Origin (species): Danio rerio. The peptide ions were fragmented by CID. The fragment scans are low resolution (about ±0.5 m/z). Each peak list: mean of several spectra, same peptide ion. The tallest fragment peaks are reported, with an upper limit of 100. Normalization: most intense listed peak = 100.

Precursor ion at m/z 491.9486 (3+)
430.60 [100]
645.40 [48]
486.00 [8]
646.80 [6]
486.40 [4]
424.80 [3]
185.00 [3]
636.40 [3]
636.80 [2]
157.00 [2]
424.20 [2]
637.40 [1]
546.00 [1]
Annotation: 645.40 = y12++, 430.60 = y12+++, 185.00 = b2, 636.40 = y12-H2O++, 157.00 = a2, 486.00 = precursor-H2O+++
Peptide matches:
* ALPTDKPLASAYVK [low]